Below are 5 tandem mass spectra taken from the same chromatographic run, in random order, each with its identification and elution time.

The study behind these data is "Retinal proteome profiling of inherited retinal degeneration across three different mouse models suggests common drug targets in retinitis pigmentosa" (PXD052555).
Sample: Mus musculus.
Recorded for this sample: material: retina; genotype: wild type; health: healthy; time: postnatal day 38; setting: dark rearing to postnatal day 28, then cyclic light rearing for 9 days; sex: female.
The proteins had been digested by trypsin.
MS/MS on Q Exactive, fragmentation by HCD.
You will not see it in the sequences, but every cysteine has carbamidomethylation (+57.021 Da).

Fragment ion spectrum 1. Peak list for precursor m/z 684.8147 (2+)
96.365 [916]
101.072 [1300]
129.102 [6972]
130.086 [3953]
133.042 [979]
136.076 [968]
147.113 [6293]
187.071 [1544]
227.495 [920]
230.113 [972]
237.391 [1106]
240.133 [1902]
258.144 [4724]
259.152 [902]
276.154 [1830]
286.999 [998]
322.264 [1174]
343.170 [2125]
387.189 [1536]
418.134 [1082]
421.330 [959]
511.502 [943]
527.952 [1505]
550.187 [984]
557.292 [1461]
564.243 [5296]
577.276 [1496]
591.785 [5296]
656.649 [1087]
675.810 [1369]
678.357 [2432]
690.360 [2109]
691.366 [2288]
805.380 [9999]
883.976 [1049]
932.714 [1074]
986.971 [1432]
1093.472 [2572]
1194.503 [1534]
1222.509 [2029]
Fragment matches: 101.072 = immonium Q | 129.102 = y1-H2O | 130.086 = y1-NH3 | 133.042 = immonium C(cam) | 136.076 = immonium Y | 147.113 = y1 | 187.071 = b2 | 258.144 = y2-H2O | 276.154 = y2 | 343.170 = b3 | 387.189 = y3-NH3 | 564.243 = y4 | 577.276 = b5 | 591.785 = y9²⁺ | 675.810 = prec-H2O²⁺ | 690.360 = b6 | 805.380 = b7 | 1093.472 = b9 | 1222.509 = b10
Peptide matches:
1) ADRYALDCQEK [near certain, 99%]
Retention time: 27.8 min

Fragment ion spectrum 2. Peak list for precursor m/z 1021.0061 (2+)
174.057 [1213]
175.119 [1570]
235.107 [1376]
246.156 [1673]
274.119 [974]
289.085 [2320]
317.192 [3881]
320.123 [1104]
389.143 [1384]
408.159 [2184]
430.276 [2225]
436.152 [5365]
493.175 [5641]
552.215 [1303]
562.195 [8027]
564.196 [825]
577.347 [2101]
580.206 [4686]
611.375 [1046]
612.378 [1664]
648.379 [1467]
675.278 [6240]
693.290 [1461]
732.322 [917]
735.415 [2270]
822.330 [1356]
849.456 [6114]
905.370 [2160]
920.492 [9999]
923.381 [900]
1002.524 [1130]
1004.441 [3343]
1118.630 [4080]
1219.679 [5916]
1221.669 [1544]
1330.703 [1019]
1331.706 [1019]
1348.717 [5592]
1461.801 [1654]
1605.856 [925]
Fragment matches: 174.057 = b1 | 175.119 = y1 | 246.156 = y2 | 289.085 = b2 | 317.192 = y3 | 320.123 = DFG internal | 408.159 = a3 | 430.276 = y4 | 436.152 = b3 | 493.175 = b4 | 552.215 = a5 | 562.195 = b5-H2O | 577.347 = y5 | 580.206 = b5 | 648.379 = y6 | 675.278 = b6-H2O | 693.290 = b6 | 735.415 = y7 | 822.330 = b7 | 849.456 = y8 | 905.370 = b8-H2O | 920.492 = y9 | 923.381 = b8 | 1004.441 = b9-H2O | 1118.630 = y11 | 1219.679 = y12 | 1330.703 = y13-H2O | 1331.706 = y13-H2O M+1 | 1348.717 = y13 | 1461.801 = y14 | 1605.856 = y16
Peptide matches:
1) [+42.0106]-MDFGSLETVVANSAFIAAR [near certain, 99%]
Retention time: 118.0 min

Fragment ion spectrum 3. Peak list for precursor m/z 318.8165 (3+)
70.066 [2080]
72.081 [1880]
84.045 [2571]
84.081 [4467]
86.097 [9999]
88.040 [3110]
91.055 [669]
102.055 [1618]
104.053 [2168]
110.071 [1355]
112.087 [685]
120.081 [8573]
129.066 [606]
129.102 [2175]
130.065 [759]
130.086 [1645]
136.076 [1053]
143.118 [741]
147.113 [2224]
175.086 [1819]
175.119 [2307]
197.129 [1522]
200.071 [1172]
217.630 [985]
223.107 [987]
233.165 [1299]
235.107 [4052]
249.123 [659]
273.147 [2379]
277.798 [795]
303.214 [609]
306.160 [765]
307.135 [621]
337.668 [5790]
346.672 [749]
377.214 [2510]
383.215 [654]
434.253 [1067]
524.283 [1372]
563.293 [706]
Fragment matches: 84.045 = immonium E-H2O | 84.081 = immonium K-NH3 | 88.040 = a1 | 102.055 = immonium E | 104.053 = immonium M | 112.087 = immonium R-NH3 | 120.081 = immonium F | 129.102 = y1-H2O | 130.086 = y1-NH3 | 147.113 = y1 | 217.630 = y3²⁺ | 235.107 = a2 | 273.147 = y4-H2O²⁺ | 303.214 = y2 | 337.668 = y5-H2O²⁺ | 346.672 = y5²⁺ | 434.253 = y3 | 563.293 = y4
Peptide matches:
1) DFEEMRK [near certain, 99%]
Retention time: 26.1 min

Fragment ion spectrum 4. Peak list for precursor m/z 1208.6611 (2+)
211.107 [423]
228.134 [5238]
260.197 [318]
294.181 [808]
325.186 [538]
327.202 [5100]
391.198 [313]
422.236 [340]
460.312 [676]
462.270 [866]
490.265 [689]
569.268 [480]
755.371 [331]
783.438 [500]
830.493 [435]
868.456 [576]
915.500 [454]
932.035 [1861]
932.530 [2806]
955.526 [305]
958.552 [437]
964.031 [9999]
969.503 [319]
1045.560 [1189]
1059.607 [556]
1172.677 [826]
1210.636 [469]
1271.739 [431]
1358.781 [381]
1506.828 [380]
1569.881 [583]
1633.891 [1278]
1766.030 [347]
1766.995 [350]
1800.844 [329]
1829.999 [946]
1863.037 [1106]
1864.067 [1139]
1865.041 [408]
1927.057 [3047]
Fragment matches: 211.107 = b2-NH3 | 228.134 = b2 | 260.197 = y2 | 294.181 = PPV internal | 325.186 = PVGA internal | 327.202 = b3 | 391.198 = QVY internal | 422.236 = PPVGA internal | 460.312 = y4 | 462.270 = a4 | 490.265 = b4 | 783.438 = b7 | 830.493 = y7 | 915.500 = y17²⁺ | 932.035 = y18-CH4SO²⁺ | 932.530 = y18-CH4SO²⁺ M+1 | 955.526 = y18-NH3²⁺ | 958.552 = y8 | 964.031 = y18²⁺ | 1045.560 = y19²⁺ | 1059.607 = y9 | 1172.677 = y10 | 1271.739 = y11 | 1358.781 = y12 | 1569.881 = y15-CH4SO | 1633.891 = y15 | 1829.999 = y17 | 1927.057 = y18
Peptide matches:
1) VQVYPPVGAM[+15.9949]SVLTQLQESLLK [near certain, 99%]
Retention time: 115.6 min

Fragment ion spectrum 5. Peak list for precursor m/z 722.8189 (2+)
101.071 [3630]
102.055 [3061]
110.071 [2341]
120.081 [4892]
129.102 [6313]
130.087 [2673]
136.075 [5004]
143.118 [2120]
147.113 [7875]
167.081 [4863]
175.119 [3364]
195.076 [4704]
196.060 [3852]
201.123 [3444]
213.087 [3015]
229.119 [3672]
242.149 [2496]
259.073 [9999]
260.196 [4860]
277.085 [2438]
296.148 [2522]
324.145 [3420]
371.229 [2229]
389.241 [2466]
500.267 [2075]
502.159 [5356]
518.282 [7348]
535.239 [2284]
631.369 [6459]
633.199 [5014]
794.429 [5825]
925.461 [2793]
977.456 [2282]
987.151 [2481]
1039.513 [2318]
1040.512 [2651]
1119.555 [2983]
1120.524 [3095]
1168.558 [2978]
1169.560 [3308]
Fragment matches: 102.055 = a1 | 129.102 = y1-H2O | 130.087 = y1-NH3 | 136.075 = immonium Y | 147.113 = y1 | 213.087 = b2-CH4SO | 259.073 = b2-H2O | 260.196 = y2 | 277.085 = b2 | 371.229 = y3-H2O | 389.241 = y3 | 500.267 = y4-H2O | 502.159 = b4-H2O | 518.282 = y4 | 535.239 = YIEE internal | 631.369 = y5 | 633.199 = b5-H2O | 794.429 = y6 | 925.461 = y7 | 1039.513 = y8 | 1040.512 = y8 M+1 | 1168.558 = y9 | 1169.560 = y9 M+1
Peptide matches:
1) EM[+15.9949]ENMYIEELK [near certain, 99%]
Retention time: 77.3 min